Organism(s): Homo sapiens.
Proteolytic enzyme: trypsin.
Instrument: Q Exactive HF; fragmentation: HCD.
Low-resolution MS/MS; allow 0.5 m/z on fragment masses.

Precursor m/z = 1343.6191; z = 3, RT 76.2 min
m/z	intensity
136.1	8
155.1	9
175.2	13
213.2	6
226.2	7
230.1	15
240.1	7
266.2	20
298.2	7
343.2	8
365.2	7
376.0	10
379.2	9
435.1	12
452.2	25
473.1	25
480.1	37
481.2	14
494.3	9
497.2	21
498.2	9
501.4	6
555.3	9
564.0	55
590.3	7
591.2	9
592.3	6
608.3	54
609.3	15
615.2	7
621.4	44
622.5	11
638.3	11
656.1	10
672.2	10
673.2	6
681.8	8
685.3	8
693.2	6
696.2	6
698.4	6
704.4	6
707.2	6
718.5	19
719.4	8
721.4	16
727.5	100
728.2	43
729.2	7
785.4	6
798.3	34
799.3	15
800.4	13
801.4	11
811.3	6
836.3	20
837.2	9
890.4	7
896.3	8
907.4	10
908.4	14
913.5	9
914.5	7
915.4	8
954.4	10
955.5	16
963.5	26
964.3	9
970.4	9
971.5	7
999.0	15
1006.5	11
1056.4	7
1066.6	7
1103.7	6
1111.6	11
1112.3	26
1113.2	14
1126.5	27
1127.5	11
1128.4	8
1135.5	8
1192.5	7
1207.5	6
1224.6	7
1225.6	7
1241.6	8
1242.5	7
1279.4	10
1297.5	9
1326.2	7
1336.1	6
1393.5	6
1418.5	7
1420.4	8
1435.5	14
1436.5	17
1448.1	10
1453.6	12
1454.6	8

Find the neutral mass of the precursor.
In daltons, 4027.835, from (m/z − 1.00728) × 3.

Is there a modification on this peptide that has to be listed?
Yes - carbamidomethylation on C31.

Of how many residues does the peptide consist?
Residues: 35.

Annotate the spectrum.
175.2 y1; 638.3 y4; 798.3 y5; 913.5 y6; 1126.5 y8; 564.0 y8++; 1241.6 y9; 621.4 y9++; 1453.6 y11; 727.5 y11++; 963.5 y15++; 999.0 y16++; 1112.3 y18++; 1448.1 y25++; 230.1 b2; 343.2 b3; 480.1 b4; 608.3 b5; 721.4 b6; 836.3 b7; 907.4 b8; 1006.5 b9; 1135.5 b10; 1192.5 b11; 896.3 y6-NH3; 1326.2 y22-H2O++; 590.3 b5-H2O; 591.2 b5-NH3; 452.2 a4; 136.1 imm(Y); 481.2 b4 iso1; 609.3 b5 iso1; 799.3 y5 iso1; 837.2 b7 iso1; 1127.5 y8 iso1; 1242.5 y9 iso1; 1454.6 y11 iso1

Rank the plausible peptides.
{"DNLHQIDAVEGPAAFLDILAPPYDPDDGRDC(cam)HYYR": 0.99}

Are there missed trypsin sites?
Missed cleavage count: 1; located after R29.

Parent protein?
2-aminoethanethiol dioxygenase (ADO, Q96SZ5), residues 190 to 224.

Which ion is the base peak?
The signal at m/z 727.5 corresponds to y11++, namely the last 11 residues (PDDGRDCHYYR), charge 2+.